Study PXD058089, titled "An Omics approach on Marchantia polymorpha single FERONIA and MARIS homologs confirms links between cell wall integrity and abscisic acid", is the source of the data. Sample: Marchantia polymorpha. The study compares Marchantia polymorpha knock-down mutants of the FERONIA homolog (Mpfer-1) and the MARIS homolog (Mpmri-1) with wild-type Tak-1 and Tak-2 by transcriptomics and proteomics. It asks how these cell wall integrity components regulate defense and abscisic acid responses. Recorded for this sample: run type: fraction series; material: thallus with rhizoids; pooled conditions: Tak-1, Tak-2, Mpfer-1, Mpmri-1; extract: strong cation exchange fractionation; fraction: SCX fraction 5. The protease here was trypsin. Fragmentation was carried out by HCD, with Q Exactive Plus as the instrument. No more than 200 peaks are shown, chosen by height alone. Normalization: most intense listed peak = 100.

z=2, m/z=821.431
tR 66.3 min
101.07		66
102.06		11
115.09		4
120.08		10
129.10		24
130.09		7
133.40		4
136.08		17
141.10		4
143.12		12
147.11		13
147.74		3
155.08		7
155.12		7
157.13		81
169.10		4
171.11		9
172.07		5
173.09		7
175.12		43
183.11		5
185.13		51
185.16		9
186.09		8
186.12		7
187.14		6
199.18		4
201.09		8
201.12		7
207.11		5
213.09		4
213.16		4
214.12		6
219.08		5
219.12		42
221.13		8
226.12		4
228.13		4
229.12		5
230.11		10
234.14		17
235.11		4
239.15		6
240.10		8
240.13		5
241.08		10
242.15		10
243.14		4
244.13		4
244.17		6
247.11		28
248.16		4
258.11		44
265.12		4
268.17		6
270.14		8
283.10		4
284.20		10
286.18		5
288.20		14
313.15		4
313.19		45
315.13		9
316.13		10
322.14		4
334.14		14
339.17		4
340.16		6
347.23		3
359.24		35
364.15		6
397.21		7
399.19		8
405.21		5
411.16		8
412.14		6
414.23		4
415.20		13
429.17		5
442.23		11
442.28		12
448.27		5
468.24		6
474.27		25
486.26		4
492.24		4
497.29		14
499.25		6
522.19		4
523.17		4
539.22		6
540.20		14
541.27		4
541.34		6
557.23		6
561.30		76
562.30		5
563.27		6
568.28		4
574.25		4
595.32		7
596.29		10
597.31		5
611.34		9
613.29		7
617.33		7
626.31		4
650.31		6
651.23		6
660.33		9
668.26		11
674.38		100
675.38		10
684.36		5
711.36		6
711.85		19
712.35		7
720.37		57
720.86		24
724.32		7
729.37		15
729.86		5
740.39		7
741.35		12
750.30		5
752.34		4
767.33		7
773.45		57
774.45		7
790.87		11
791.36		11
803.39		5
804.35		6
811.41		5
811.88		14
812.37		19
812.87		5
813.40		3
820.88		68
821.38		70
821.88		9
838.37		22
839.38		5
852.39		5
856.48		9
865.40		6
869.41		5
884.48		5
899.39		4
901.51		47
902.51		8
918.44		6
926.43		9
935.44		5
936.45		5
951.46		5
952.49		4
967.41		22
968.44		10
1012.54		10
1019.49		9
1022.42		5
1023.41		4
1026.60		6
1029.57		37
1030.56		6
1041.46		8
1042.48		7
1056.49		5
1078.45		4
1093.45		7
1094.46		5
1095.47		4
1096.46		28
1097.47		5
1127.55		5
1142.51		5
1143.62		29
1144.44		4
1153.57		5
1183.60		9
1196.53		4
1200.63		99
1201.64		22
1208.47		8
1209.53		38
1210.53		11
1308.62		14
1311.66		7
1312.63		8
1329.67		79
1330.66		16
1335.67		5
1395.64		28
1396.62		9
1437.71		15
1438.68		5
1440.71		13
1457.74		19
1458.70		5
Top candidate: AIQEGNQQVLSDALR
Match confidence: 99%
Formula: C68H116N22O25 | Share of listed intensity explained: 49% | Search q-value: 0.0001 | Precursor neutral mass: 1640.847 Da
Marked peaks: immonium Q at 101.07; immonium E at 102.06; a2+ at 157.13; internal GN at 172.07; y1+ at 175.12; internal LS-H2O at 183.11; b2+ at 185.13; internal VL-CO at 185.16; internal LS at 201.12; internal VL at 213.16; internal QV at 228.13; internal QE-CO at 230.11; internal QE-H2O at 240.10; internal IQ at 242.15; internal QE at 258.11; y2+ at 288.20; b3+ at 313.19; internal QEG at 315.13; y3+ at 359.24; a4+ at 414.23; internal QEGN at 429.17; b4+ at 442.23; y4+ at 474.27; b5+ at 499.25; y5+ at 561.30; y5+ M+1 at 562.30; b6+ at 613.29; y6+ at 674.38; y13-H2O++ at 720.37; y13-H2O++ M+1 at 720.86; b7-NH3+ at 724.32; y13++ at 729.37; y13++ M+1 at 729.86; b7+ at 741.35; y7+ at 773.45; y7+ M+1 at 774.45; b8-NH3+ at 852.39; b8+ at 869.41; y8-NH3+ at 884.48; y8+ at 901.51; y8+ M+1 at 902.51; b9-NH3+ at 951.46; y9-NH3+ at 1012.54; y9+ at 1029.57; y10+ at 1143.62; y11-NH3+ at 1183.60; y11+ at 1200.63; y11+ M+1 at 1201.64; y12-H2O+ at 1311.66; y12+ at 1329.67; y13-NH3+ at 1440.71; y13+ at 1457.74
Probably mixed in: M[+15.9949]VSVLEEGMSASTER, charge 2, m/z 821.38; its peaks: b2+ at 247.11; b3+ at 334.14; y4+ at 492.24; y6+ at 650.31; y8+ at 838.37; y9+ at 967.41; y10+ at 1096.46; y13+ at 1395.64